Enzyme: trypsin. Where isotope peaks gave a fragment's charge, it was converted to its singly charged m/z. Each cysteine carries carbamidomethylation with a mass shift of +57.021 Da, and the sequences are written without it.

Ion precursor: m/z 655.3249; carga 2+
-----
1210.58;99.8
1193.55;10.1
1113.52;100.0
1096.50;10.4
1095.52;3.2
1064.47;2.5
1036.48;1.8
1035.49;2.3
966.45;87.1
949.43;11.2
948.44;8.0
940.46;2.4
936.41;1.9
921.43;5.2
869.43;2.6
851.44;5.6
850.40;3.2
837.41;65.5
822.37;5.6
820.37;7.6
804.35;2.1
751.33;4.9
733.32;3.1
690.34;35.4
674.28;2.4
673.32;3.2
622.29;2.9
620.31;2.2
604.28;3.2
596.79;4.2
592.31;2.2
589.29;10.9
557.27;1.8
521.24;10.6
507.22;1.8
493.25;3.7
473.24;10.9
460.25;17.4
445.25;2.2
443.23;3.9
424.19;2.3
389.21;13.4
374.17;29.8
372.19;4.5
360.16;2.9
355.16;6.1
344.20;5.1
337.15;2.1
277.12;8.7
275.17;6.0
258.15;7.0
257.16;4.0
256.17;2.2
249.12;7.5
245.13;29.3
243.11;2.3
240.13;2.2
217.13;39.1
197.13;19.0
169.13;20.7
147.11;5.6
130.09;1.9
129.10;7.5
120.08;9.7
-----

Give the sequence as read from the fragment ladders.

The neutral mass calculated from the precursor m/z 655.3249 and charge 2+ is 1308.635 Da.

With water plus a proton (19.018) as the starting point, the y ladder from the C-terminus reads:
y1 147.11: +128.09 = K
y2 275.17: +128.06 = Q
y3 389.21: +114.04 = N
y4 460.25: +71.04 = A
y5 589.29: +129.04 = E
y6 690.34: +101.05 = T
y7 837.41: +147.07 = F
y8 966.45: +129.04 = E
y9 1113.52: +147.07 = F
y10 1210.58: +97.06 = P
From the last y ion up to MH+: 99.06 = V

Beginning at a proton (1.007), read the b ions from the N-terminus:
b2 197.13: +196.12 = perhaps P + V (order unknown)
b3 344.20: +147.07 = F
b4 473.24: +129.04 = E
b5 620.31: +147.07 = F
b7 850.40: +230.09 = perhaps E + T, or M + V (order unknown)
b8 921.43: +71.03 = A
b9 1035.49: +114.06 = N
How far from the last b ion to MH+ minus water? 256.14 = perhaps K + Q (order unknown)

Spectrum assigned to VPFEFTEANQK (calc. 1308.635 Da).

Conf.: 99%
Annotation: 147.11 y1, 275.17 y2, 389.21 y3, 460.25 y4, 589.29 y5, 690.34 y6, 837.41 y7, 966.45 y8, 1113.52 y9, 557.27 y9 2+, 1210.58 y10, 197.13 b2, 344.20 b3, 473.24 b4, 620.31 b5, 850.40 b7, 921.43 b8, 1035.49 b9, 129.10 y1-H2O, 130.09 y1-NH3, 257.16 y2-H2O, 258.15 y2-NH3, 372.19 y3-NH3, 443.23 y4-NH3, 948.44 y8-H2O, 949.43 y8-NH3, 1095.52 y9-H2O, 1096.50 y9-NH3, 1193.55 y10-NH3, 596.79 y10-H2O 2+, 169.13 a2, 445.25 a4, 592.31 a5, 217.13 int PF-CO, 243.11 int NQ, 245.13 int PF, 249.12 int FT, 277.12 int FE, 374.17 int PFE, 424.19 int FEF, 521.24 int PFEF, 622.29 int PFEFT, 751.33 int PFEFTE, 120.08 Imm-F